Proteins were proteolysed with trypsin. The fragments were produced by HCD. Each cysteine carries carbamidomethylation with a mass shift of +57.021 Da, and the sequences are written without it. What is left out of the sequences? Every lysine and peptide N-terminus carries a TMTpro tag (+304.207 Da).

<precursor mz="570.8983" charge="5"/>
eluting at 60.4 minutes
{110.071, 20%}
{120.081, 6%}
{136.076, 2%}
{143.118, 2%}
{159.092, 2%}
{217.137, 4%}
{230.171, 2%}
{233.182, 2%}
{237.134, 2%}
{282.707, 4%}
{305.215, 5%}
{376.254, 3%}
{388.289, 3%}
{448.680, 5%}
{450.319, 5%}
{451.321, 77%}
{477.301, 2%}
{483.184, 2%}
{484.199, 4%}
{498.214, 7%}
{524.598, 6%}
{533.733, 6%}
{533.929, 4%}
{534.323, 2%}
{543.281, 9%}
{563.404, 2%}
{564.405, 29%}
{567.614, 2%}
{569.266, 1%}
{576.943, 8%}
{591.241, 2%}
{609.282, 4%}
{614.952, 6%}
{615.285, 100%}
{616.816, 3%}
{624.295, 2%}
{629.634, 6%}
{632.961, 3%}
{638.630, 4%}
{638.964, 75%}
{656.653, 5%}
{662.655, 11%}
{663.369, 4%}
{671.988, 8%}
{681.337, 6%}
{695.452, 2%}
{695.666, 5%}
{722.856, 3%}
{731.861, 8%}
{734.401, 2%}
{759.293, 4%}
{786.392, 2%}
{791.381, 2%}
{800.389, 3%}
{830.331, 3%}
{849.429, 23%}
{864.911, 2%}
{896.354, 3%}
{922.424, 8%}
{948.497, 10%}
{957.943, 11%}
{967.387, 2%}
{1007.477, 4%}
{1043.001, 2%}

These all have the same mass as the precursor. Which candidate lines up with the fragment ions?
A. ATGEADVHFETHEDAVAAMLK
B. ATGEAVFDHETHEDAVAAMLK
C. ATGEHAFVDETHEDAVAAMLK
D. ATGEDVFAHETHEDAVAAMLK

Pick A, ATGEADVHFETHEDAVAAMLK.

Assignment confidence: 99%
Peaks accounted for: 110.07 imm. H, 120.08 imm. F, 237.13 int. VH, 282.71 y2++, 305.22 tag ion, 376.25 b1, 451.32 y1, 477.30 b2, 483.18 int. THED, 533.93 b12+++, 534.32 b3, 543.28 b8++, 564.41 y2, 576.94 b13+++, 615.29 b14+++, 616.82 b9++, 638.96 b15+++, 663.37 b4, 671.99 b16+++, 681.34 b10++, 695.45 y3, 695.67 b17+++, 722.86 b11-H2O++, 731.86 b11++, 734.40 b5, 791.38 b12-H2O++, 800.39 b12++, 849.43 b6, 864.91 b13++, 922.42 b14++, 948.50 b7, 957.94 b15++, 1007.48 b16++, 1043.00 b17++